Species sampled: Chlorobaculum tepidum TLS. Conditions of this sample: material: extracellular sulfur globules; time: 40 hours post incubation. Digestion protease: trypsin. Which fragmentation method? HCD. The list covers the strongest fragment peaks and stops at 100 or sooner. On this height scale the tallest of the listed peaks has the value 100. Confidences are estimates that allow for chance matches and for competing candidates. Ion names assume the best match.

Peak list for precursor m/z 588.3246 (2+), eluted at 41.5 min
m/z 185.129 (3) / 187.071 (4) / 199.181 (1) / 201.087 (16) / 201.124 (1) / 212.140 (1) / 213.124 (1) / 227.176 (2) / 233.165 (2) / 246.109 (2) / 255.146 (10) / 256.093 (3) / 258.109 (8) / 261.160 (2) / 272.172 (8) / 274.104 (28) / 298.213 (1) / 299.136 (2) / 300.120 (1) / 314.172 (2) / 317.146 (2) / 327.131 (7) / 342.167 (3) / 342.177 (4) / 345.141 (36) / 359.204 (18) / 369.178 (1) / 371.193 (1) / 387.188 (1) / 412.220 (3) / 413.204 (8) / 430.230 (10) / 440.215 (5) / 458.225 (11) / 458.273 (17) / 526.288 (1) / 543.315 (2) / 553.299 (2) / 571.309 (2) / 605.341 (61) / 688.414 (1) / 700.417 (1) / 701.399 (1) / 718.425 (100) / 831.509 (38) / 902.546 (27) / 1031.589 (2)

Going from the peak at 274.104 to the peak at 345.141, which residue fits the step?
Peak-to-peak difference 71.037; matches alanine (A), residue mass 71.037.

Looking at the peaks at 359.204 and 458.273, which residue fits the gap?
The observed gap, 99.069, agrees with the residue mass of valine (V), 99.068.

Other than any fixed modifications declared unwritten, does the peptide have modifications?
No, nothing to report.

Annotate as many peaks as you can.
272.172 y2; 359.204 y3; 458.273 y4; 605.341 y5; 718.425 y6; 831.509 y7; 902.546 y8; 1031.589 y9; 274.104 b3; 345.141 b4; 458.225 b5; 571.309 b6; 255.146 y2-NH3; 342.177 y3-NH3; 700.417 y6-H2O; 701.399 y6-NH3; 256.093 b3-H2O; 327.131 b4-H2O; 440.215 b5-H2O; 553.299 b6-H2O; 246.109 a3; 317.146 a4; 430.230 a5; 543.315 a6; 185.129 AI internal; 187.071 GE internal; 199.181 IL-CO internal; 201.087 EA internal; 227.176 IL internal; 233.165 LF-CO internal; 258.109 GEA internal; 261.160 LF internal; 298.213 AIL internal; 314.172 EAI internal; 371.193 GEAI internal

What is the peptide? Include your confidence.
SGEAILFVSPR [99%]

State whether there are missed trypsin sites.
Count: 0.

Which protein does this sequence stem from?
ATP-dependent RNA helicase DeaD (deaD-1, Q8KET5), residues 363 to 373.

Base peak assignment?
The ion observed at m/z 718.425 is y6. It represents the last 6 residues (LFVSPR), charge 1+.

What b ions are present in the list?
b3, b4, b5 and b6.